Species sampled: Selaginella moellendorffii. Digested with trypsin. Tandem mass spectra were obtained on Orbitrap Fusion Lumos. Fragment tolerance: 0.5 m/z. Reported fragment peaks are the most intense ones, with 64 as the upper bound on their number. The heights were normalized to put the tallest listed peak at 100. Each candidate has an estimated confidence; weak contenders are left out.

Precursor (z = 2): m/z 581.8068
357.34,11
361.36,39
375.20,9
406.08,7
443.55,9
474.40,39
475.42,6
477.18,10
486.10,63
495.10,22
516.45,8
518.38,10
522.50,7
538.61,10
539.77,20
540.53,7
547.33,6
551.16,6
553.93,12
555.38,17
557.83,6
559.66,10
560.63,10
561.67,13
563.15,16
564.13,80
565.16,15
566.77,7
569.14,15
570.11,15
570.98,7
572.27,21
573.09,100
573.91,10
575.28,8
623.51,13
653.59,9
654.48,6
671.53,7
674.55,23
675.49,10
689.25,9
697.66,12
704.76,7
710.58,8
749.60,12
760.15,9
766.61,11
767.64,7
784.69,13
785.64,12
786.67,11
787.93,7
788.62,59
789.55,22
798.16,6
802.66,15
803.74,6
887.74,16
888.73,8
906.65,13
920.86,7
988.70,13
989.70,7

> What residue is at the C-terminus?
Arginine (R)

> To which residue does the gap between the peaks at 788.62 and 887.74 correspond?
Measured gap 99.12 versus residue mass 99.07: a match to valine (V).

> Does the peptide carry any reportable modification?
No, none.

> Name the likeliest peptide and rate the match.
  SSTVNSIIGER - near certain, 99%

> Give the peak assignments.
b4-H2O (357.34), y3 (361.36), b4 (375.20), y4 (474.40), y4 iso1 (475.42), y9-H2O²⁺ (486.10), y9²⁺ (495.10), y10²⁺ (538.61), precursor-H2O²⁺ (573.09), b7-H2O (671.53), y6 (674.55), y6 iso1 (675.49), y7 (788.62), y7 iso1 (789.55), b8 (802.66), b8 iso1 (803.74), y8 (887.74), y8 iso1 (888.73), y9 or b10 (988.70)

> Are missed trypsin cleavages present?
None present.

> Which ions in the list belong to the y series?
y3, y4, y6, y7, y8, y9 and y10.

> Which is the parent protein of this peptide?
Translocase of chloroplast (SELMODRAFT_160107, D8T1A1), residues 49 to 59 (shared; other genes: 1).

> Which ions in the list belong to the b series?
b4 and b8.